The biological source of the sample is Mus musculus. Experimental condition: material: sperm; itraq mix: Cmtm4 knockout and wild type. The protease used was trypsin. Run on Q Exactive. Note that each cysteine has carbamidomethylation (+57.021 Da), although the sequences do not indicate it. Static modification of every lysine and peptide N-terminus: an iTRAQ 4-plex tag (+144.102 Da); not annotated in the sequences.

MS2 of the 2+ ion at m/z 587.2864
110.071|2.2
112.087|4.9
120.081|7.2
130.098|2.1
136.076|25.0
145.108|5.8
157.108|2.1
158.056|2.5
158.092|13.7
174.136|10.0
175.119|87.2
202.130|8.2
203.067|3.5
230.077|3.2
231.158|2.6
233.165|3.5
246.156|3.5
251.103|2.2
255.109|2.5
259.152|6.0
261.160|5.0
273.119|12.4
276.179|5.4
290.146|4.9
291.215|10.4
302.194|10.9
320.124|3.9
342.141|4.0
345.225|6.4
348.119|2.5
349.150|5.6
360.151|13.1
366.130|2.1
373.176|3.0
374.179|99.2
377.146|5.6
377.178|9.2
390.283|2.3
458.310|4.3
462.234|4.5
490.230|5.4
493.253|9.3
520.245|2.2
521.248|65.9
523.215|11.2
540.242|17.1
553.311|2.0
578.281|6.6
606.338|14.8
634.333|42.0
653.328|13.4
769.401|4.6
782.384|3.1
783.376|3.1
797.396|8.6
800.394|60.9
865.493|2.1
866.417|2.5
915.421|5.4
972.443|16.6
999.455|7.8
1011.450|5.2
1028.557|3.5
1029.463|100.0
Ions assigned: 175.12 [y1+] | 290.15 [y2+] | 377.18 [y3+] | 540.24 [y4+] | 653.33 [y5+] | 800.39 [y6+] | 915.42 [y7+] | 972.44 [y8+] | 202.13 [b1+] | 259.15 [b2+] | 374.18 [b3+] | 521.25 [b4+] | 634.33 [b5+] | 797.40 [b6+] | 999.46 [b8+] | 157.11 [y1-H2O+] | 158.09 [y1-NH3+] | 273.12 [y2-NH3+] | 360.15 [y3-NH3+] | 523.22 [y4-NH3+] | 782.38 [y6-H2O+] | 866.42 [b7-H2O+] | 174.14 [a1+] | 231.16 [a2+] | 493.25 [a4+] | 606.34 [a5+] | 769.40 [a6+] | 578.28 [precursor-H2O++] | 203.07 [internal-SD] | 233.17 [internal-FL-CO] | 251.10 [internal-YS] | 261.16 [internal-FL] | 320.12 [internal-GDF] | 348.12 [internal-YSD-H2O] | 366.13 [internal-YSD] | 112.09 [imm(R-NH3)] | 120.08 [imm(F)] | 136.08 [imm(Y)] | 145.11 [intact tag]
Leading candidate: GGDFLYSDR (high, 99%)
Intensity explained: 76% | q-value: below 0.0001 | Source protein: Copper homeostasis protein cutC homolog (Cutc, Q9D8X1) | Protein's organism: Mus musculus | Order taken from the database: none